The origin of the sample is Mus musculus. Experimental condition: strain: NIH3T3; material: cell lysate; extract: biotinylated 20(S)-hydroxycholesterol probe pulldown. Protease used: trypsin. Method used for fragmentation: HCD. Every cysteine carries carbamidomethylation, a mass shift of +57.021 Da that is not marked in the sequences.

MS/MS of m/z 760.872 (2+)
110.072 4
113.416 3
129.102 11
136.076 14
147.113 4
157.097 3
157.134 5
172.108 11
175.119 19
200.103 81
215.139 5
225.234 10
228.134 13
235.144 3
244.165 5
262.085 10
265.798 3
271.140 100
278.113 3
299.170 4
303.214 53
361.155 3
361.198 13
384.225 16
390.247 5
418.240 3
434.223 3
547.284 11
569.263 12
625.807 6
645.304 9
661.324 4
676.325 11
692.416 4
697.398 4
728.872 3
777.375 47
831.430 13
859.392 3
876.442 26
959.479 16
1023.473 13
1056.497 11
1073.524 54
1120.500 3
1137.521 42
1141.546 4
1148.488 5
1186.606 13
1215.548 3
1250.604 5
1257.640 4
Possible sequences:
1. [+43.0058]-GVAINM[+15.9949]VTEEDKR 85%
Modified residues: carbamylation on the N-terminus and oxidation on M6 | Formula: C61H105N19O24S | Explained intensity: 81% | Cleavages seen: 11 of 12 | Taxon: Mus musculus | Measured neutral mass: 1519.729 Da | Residues whose order the peaks leave open: G1-V2
Peak assignments: a2 172.11; y1 175.12; b2 200.10; int IN 228.13; int NM[+15.9949] 262.09; b3 271.14; int AIN 299.17; y2 303.21; int NM[+15.9949]V 361.16; b4 384.23; y3 418.24; y4 547.28; y9++ 569.26; y10++ 625.81; b6 645.30; y11++ 661.32; y5 676.33; precursor-CH4SO++ 728.87; y6 777.38; y7 876.44; y8-CH4SO 959.48; y8 1023.47; y9-CH4SO 1073.52; y9-NH3 1120.50; y9 1137.52; y10-CH4SO 1186.61; y10 1250.60; y11-CH4SO 1257.64